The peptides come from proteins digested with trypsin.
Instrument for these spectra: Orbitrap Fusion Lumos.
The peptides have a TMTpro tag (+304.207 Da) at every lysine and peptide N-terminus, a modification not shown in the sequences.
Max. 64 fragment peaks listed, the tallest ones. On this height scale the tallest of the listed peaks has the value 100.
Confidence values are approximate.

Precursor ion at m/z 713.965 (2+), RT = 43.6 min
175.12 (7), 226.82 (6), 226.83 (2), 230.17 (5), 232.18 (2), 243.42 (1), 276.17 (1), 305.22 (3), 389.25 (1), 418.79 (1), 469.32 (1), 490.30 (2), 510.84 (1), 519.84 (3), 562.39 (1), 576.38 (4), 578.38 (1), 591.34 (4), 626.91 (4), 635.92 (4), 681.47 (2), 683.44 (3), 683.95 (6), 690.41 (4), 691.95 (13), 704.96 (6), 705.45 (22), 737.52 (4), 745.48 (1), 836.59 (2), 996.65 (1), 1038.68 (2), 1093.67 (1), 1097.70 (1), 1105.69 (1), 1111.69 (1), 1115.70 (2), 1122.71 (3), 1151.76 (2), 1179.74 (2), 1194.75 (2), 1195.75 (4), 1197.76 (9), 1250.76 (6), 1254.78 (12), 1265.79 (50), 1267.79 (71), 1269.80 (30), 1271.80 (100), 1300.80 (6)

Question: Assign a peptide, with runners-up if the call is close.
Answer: KVTTLTR, 99%

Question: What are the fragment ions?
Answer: y1+ 175.12, y2+ 276.17, tag ion 305.22, y3+ 389.25, y4+ 490.30, b4-H2O++ 510.84, b4++ 519.84, b5++ 576.38, y5+ 591.34, b6++ 626.91, y6+ 690.41, precursor-H2O++ 704.96, precursor-NH3++ 705.45, b1+ 737.52, b2+ 836.59, b4+ 1038.68, b5+ 1151.76

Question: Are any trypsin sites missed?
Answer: 1 left uncut: after K1.

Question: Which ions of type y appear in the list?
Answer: y1, y2, y3, y4, y5 and y6.